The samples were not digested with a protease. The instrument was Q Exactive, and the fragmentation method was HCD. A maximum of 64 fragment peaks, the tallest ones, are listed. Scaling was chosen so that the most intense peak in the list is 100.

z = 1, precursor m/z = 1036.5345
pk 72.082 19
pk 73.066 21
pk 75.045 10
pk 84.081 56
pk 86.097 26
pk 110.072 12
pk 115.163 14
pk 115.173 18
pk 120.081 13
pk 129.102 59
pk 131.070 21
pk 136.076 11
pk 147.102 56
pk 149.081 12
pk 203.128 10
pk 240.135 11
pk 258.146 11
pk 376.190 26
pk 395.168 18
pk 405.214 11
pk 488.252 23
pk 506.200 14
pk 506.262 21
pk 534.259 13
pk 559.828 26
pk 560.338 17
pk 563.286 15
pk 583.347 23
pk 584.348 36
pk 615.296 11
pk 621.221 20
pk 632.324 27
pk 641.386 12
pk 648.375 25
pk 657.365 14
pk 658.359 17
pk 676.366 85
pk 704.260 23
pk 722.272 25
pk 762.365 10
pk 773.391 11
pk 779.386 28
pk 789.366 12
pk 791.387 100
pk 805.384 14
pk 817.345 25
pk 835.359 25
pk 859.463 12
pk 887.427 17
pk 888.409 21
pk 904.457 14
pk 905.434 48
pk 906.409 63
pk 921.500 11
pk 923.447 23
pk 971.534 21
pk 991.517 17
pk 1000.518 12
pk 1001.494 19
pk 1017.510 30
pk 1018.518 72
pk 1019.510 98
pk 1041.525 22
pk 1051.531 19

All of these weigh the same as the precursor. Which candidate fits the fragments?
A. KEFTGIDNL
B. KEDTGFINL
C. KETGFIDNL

A; KEFTGIDNL. b and y ions with a match: 9 for A, 4 for B and 6 for C.

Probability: 0.99
Assignments: 84.081 [immonium K-NH3], 86.097 [immonium L/I], 120.081 [immonium F], 258.146 [b2], 405.214 [b3], 488.252 [b4-H2O], 506.262 [b4], 563.286 [b5], 615.296 [y6-NH3], 632.324 [y6], 648.375 [a6], 658.359 [b6-H2O], 676.366 [b6], 762.365 [y7-NH3], 773.391 [b7-H2O], 779.386 [y7], 791.387 [b7], 887.427 [b8-H2O], 888.409 [b8-NH3], 905.434 [b8], 1018.518 [prec-H2O], 1019.510 [prec-NH3]